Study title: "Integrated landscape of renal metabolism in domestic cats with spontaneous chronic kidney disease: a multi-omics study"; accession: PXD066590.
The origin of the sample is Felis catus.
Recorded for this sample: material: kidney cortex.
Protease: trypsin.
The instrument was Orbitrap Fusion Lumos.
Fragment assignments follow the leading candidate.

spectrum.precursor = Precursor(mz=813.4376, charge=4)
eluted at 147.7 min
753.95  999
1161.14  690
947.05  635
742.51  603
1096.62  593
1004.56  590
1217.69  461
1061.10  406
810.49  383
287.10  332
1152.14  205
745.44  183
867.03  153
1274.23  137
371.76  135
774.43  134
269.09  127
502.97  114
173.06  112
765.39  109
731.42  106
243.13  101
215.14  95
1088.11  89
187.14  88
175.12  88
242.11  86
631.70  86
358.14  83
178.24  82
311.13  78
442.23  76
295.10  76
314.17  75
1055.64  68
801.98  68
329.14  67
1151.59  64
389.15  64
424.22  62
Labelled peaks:
753.95 y11++
1161.14 y18++
947.05 y14++
742.51 y4+
1096.62 y17++
1004.56 y15++
1217.69 y19++
1061.10 y16++
810.49 y12++
287.10 b3+
1152.14 y18-H2O++
745.44 y11-NH3++
867.03 y13++
1274.23 y20++
371.76 y4++
774.43 y18+++
269.09 b3-H2O+
502.97 y11+++
173.06 b2+
731.42 y17+++
243.13 int. LE
215.14 int. TL
1088.11 y17-NH3++
187.14 int. TL-CO
175.12 y1+
631.70 y14+++
358.14 b4+
314.17 int. LEA
1055.64 y7+
801.98 y12-NH3++
389.15 int. LDC(+57.02)
Ranked matches:
#1 DGNASGTTLLEALDC(+57.02)ILPPTRPTDK(+229.16)PLR - 0.99
Chemical formula: C137[13C]4H237N38[15N]O46S
Calculated monoisotopic mass: 3249.7230 Da
Mass error: -0.5 ppm
Intensity explained: 92%
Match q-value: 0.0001
Source protein: Elongation factor 1-alpha 1 (EEF1A1, Q66RN5)
Location: 220-247
Protein's organism: Felis catus